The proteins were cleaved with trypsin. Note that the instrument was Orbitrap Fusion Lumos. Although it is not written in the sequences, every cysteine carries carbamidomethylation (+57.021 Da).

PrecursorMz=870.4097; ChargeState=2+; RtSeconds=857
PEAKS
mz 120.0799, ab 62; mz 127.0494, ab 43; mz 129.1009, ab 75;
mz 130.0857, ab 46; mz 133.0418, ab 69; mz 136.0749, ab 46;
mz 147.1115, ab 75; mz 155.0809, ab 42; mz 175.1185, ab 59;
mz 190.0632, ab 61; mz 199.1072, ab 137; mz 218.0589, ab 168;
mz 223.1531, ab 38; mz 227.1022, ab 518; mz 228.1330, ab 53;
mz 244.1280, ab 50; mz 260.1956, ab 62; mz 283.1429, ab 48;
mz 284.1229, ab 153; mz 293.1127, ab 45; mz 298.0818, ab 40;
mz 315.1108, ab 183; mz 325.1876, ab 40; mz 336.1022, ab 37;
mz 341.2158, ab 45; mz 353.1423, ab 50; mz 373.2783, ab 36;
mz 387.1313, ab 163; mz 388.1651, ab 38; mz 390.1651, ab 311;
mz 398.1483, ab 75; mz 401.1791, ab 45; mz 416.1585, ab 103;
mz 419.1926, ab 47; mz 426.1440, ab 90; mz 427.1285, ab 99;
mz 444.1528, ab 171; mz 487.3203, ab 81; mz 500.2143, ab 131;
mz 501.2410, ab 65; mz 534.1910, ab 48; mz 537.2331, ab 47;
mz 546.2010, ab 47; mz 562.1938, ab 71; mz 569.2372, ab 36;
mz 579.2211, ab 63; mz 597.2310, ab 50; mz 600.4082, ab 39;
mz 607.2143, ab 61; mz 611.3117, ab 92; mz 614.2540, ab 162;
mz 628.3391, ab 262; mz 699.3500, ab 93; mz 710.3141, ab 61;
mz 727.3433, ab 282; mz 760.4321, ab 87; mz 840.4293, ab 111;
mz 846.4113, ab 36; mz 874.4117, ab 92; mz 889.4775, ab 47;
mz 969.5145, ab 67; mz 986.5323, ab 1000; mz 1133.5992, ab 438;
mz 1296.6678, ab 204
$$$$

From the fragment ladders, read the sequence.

The uncharged mass of the precursor at m/z 870.4097 (2+) is 1738.805 Da.

y ladder, read from the C-terminal end, beginning with water plus a proton (19.018):
y1 147.1115: +128.0937 = K
y2 260.1956: +113.0841 = L/I
y3 373.2783: +113.0827 = L/I
y4 487.3203: +114.0420 = N
y5 600.4082: +113.0879 = L/I
y6 760.4321: +160.0239 = C(+57.02)
y7 889.4775: +129.0454 = E
y8 986.5323: +97.0548 = P
y9 1133.5992: +147.0669 = F
y10 1296.6678: +163.0686 = Y
Remaining mass between the last y ion and MH+: 443.14 = a gap, left open

From the N-terminus, the b series, with one proton (1.007) as its origin:
b2 218.0589: +217.0516 = maybe C(+57.02) + G; order not shown
b3 315.1108: +97.0519 = P
b4 444.1528: +129.0420 = E
b5 607.2143: +163.0615 = Y

The steps fix [217.0516]PEYFPECLNLLK, where a mass stands for residues that they leave open. Mass does not tell L from I, so L stands for either.

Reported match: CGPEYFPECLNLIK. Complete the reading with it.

C[Carbamidomethyl]G accounts for the 217.0516 gap (calc. 217.052).
Whole peptide: calculated 1738.806 Da, measured 1738.805.

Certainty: near certain
Ion assignments: 147.11 is y1 +K; 260.20 is y2 +I; 373.28 is y3 +L; 487.32 is y4 +N; 600.41 is y5 +L; 760.43 is y6 +C; 889.48 is y7 +E; 986.53 is y8 +P; 1133.60 is y9 +F; 1296.67 is y10 +Y; 218.06 is b2 +CG; 315.11 is b3 +P; 444.15 is b4 +E; 607.21 is b5 +Y; 129.10 is y1-H2O; 130.09 is y1-NH3; 969.51 is y8-NH3; 426.14 is b4-H2O; 133.04 is a1; 190.06 is a2; 416.16 is a4; 579.22 is a5; 155.08 is int(GP); 199.11 is int(PE-CO); 227.10 is int(PE); 228.13 is int(LN); 284.12 is int(GPE); 293.11 is int(EY); 341.22 is int(LNL); 387.13 is int(PEC); 388.17 is int(CLN); 390.17 is int(PEY); 500.21 is int(PECL); 537.23 is int(PEYF); 614.25 is int(PECLN); 727.34 is int(PECLNL); 120.08 is imm. F; 136.07 is imm. Y